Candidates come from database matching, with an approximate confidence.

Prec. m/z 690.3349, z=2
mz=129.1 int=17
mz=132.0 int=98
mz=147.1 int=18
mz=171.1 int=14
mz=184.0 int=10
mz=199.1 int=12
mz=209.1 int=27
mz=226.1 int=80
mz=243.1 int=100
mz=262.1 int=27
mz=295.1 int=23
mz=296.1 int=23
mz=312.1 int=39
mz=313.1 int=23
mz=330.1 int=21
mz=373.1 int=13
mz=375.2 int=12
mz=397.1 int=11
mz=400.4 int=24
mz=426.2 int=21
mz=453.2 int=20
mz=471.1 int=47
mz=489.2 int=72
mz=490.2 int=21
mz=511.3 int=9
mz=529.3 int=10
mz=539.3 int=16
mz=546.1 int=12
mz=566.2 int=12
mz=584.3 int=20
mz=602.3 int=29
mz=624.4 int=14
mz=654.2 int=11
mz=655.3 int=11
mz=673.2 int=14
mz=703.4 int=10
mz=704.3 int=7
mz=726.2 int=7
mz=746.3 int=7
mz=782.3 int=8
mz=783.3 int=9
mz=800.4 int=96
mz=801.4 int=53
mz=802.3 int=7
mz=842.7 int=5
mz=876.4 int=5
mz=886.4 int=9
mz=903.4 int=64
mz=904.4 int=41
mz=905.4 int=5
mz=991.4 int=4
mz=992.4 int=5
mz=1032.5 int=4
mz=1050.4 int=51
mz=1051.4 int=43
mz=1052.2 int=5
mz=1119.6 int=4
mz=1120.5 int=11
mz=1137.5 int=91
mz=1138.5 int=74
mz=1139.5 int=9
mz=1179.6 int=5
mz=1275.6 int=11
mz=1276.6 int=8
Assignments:
y1-H2O: 129.1
y1: 147.1
b2-NH3: 226.1
b2: 243.1
y2: 262.1
b3-H2O: 312.1
b3: 330.1
y3: 375.2
y4: 489.2
y4 13C: 490.2
y5-H2O: 584.3
y5: 602.3
y11-H2O^2: 624.4
y6: 703.4
y7-H2O: 782.3
y7-NH3: 783.3
y7: 800.4
y7 13C: 801.4
y8-NH3: 886.4
y8: 903.4
y8 13C: 904.4
y9-H2O: 1032.5
y9: 1050.4
y9 13C: 1051.4
y10-H2O: 1119.6
y10-NH3: 1120.5
y10: 1137.5
y10 13C: 1138.5
Interpretation: NQSFCPTINLDK (prob. 99%)
PTMs: none
Formula: C59H94N16O20S
Calculated mass: 1378.6551 Da
Mass error: +0.1 ppm
Share of listed intensity explained: 65%
Neutral mass: 1378.655 Da
Stretches of unproven order: N1-Q2

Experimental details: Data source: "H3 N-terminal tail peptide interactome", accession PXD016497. Sample organism: Xenopus laevis. The sample: material: egg extract; extract: biotinylated H3.3 N-terminal tail peptide pull-down, streptavidin beads. Digestion protease: trypsin. Acquisition details: instrument Orbitrap Fusion, fragmentation HCD. MS2 resolution: low (0.5 m/z tolerance).